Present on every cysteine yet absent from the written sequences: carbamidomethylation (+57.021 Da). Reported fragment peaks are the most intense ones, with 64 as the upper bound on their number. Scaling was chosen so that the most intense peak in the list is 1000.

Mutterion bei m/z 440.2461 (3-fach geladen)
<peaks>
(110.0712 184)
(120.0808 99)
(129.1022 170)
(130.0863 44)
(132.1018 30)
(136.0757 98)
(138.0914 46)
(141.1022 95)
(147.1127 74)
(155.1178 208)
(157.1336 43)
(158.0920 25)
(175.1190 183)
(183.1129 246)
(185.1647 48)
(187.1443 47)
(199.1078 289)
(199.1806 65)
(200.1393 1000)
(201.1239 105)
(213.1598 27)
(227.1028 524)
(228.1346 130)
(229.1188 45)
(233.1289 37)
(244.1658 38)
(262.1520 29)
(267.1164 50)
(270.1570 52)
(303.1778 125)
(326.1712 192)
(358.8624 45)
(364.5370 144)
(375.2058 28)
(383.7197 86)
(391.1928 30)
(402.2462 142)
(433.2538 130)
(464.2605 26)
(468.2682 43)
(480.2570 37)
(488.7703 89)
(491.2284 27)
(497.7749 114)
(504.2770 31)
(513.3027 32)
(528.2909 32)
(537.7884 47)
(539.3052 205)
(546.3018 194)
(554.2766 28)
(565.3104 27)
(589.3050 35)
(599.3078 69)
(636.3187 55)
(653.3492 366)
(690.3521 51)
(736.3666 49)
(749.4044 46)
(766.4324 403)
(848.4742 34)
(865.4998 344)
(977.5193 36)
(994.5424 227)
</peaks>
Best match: NLPEVLNHVQR (almost certain, 99%)
Elemental formula: C57H95N19O17
Monoisotopic mass: 1317.7153 Da
Precursor error: +0.9 ppm
Share of listed intensity explained: 74%
Neutral mass: 1317.716 Da
Order not fixed by the main ion series: N1-L2
Fragment matches:
| m/z | ion |
|---|---|
| 110.0712 | H immonium |
| 158.0920 | y1-NH3 |
| 175.1190 | y1 |
| 185.1647 | int VL-CO |
| 199.1078 | int PE-CO |
| 200.1393 | a2 |
| 201.1239 | int EV-CO |
| 213.1598 | int VL |
| 227.1028 | int PE |
| 228.1346 | b2 |
| 229.1188 | int EV |
| 270.1570 | y4^2 |
| 303.1778 | y2 |
| 326.1712 | int PEV |
| 364.5370 | y9^3 |
| 375.2058 | y6-NH3^2 |
| 383.7197 | y6^2 |
| 402.2462 | y3 |
| 433.2538 | y7^2 |
| 464.2605 | int VLNH |
| 488.7703 | y8-H2O^2 |
| 497.7749 | y8^2 |
| 537.7884 | y9-NH3^2 |
| 539.3052 | y4 |
| 546.3018 | y9^2 |
| 636.3187 | y5-NH3 |
| 653.3492 | y5 |
| 749.4044 | y6-NH3 |
| 766.4324 | y6 |
| 848.4742 | y7-NH3 |
| 865.4998 | y7 |
| 977.5193 | y8-NH3 |
| 994.5424 | y8 |

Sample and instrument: Proteins were digested with trypsin. Fragmentation by HCD; spectra measured on Orbitrap Exploris 480.